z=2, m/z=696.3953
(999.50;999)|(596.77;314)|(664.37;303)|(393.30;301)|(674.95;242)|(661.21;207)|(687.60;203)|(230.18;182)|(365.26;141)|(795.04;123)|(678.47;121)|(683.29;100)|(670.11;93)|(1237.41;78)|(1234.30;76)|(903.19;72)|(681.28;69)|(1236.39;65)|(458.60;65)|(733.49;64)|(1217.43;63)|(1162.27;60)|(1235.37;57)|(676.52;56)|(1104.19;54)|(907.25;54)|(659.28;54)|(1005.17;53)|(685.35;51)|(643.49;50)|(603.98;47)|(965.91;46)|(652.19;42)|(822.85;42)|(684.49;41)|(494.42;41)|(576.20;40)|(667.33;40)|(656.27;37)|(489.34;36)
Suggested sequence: (tmt)-YPGSVNSAVLR
Confidence: 0.99
Modifications: a TMT 6/10/11-plex tag on the N-terminus; Share of listed intensity explained: 37%; Cleavages seen: 2 of 10; From protein: Neurofascin (NFASC, O94856); Location: 681-691; Observed mass: 1390.776 Da
Peak annotations:
- 999.50: y_10
- 393.30: b_1
- 687.60: precursor-H2O 2+
- 365.26: a_1
- 733.49: b_5
- 659.28: y_6

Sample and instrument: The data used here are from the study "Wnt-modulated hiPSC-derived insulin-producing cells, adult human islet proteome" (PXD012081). The material is from Homo sapiens. Proteins were cut into peptides with trypsin. The measurements used Orbitrap Fusion as the mass spectrometer and CID for fragmentation. The fragment scans are low resolution (about ±0.5 m/z).